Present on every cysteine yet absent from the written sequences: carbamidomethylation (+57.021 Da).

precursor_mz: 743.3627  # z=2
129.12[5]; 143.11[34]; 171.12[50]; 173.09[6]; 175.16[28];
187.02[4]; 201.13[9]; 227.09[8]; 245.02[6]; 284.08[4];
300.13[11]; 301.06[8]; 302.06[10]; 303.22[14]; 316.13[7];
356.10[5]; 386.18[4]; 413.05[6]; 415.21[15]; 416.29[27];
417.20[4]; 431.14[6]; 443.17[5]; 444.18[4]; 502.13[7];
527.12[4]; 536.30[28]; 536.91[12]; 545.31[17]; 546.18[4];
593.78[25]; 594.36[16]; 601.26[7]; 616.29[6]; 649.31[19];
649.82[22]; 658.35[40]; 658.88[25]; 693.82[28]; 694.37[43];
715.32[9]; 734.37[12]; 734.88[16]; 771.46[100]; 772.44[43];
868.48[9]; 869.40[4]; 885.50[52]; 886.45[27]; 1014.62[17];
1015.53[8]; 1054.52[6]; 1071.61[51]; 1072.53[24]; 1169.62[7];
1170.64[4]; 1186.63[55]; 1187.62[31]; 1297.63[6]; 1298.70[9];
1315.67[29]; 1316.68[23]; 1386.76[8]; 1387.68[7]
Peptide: VAEN(deam)GENPEELKR
Est. probability: 99%
Mods: deamidation on N4
Elemental formula: C61H100N18O25
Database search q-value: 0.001
Residues the ladder does not order: P8-E9
Ion assignments:
129.12[5] [n/a]; 143.11[34] [a_2]; 171.12[50] [b_2]; 173.09[6] [n/a]; 175.16[28] [y_1];
187.02[4] [n/a]; 201.13[9] [n/a]; 227.09[8] [n/a]; 245.02[6] [n/a]; 284.08[4] [n/a];
300.13[11] [b_3]; 301.06[8] [n/a]; 302.06[10] [n/a]; 303.22[14] [y_2]; 316.13[7] [n/a];
356.10[5] [n/a]; 386.18[4] [y_6++]; 413.05[6] [n/a]; 415.21[15] [b_4]; 416.29[27] [y_3];
417.20[4] [y_3 M+1]; 431.14[6] [n/a]; 443.17[5] [n/a]; 444.18[4] [n/a]; 502.13[7] [n/a];
527.12[4] [n/a]; 536.30[28] [y_9++]; 536.91[12] [n/a]; 545.31[17] [y_4]; 546.18[4] [y_4 M+1];
593.78[25] [y_10++]; 594.36[16] [n/a]; 601.26[7] [b_6]; 616.29[6] [n/a]; 649.31[19] [y_11-H2O++];
649.82[22] [n/a]; 658.35[40] [y_11++]; 658.88[25] [n/a]; 693.82[28] [y_12++]; 694.37[43] [n/a];
715.32[9] [b_7]; 734.37[12] [precursor-H2O++]; 734.88[16] [n/a]; 771.46[100] [y_6]; 772.44[43] [y_6 M+1];
868.48[9] [y_7-NH3]; 869.40[4] [y_7-NH3 M+1]; 885.50[52] [y_7]; 886.45[27] [y_7 M+1]; 1014.62[17] [y_8];
1015.53[8] [y_8 M+1]; 1054.52[6] [y_9-NH3]; 1071.61[51] [y_9]; 1072.53[24] [y_9 M+1]; 1169.62[7] [y_10-NH3];
1170.64[4] [y_10-NH3 M+1]; 1186.63[55] [y_10]; 1187.62[31] [y_10 M+1]; 1297.63[6] [y_11-H2O]; 1298.70[9] [y_11-NH3];
1315.67[29] [y_11]; 1316.68[23] [y_11 M+1]; 1386.76[8] [y_12]; 1387.68[7] [y_12 M+1]

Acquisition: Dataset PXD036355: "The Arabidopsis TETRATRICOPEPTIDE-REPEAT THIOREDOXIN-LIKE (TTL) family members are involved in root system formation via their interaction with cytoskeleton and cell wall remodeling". Species sampled: Arabidopsis thaliana. Sample details: material: seedlings (2-week-old); extract: anti-GFP immunoprecipitate. Proteolysis was carried out with trypsin. MS/MS acquired on Orbitrap Fusion. Fragment masses are of low resolution, good to about 0.5 m/z.